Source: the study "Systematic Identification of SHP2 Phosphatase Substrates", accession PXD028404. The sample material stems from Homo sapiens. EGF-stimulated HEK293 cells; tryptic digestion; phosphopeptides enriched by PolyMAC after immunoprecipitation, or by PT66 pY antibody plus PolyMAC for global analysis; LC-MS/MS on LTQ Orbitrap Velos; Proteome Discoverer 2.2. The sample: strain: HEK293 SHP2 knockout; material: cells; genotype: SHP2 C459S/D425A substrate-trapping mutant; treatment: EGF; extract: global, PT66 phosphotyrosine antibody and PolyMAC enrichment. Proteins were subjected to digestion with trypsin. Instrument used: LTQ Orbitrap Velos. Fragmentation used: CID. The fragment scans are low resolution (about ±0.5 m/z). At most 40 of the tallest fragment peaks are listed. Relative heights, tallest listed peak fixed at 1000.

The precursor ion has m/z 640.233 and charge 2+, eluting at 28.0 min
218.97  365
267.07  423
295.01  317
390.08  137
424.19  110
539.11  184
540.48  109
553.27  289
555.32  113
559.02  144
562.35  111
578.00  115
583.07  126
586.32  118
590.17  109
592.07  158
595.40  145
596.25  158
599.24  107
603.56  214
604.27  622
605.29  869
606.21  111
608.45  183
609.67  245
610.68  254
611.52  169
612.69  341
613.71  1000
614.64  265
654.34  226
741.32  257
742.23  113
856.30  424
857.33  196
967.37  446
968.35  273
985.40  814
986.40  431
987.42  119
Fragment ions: 267.07 a2, 295.01 b2, 390.08 y2, 424.19 b3, 539.11 b4, 553.27 y3, 559.02 y8 2+, 654.34 y4, 741.32 y5, 742.23 y5 13C, 856.30 y6, 857.33 y6 13C, 985.40 y7, 986.40 y7 13C
ID: YMEDSTYY[+79.9663]K, probability 70% / YMEDSTY[+79.9663]YK, probability 25%
Localization is not certain.
Source protein: Focal adhesion kinase 1 (PTK2, Q05397); Protein's organism: Homo sapiens; Observed mass: 1278.451 Da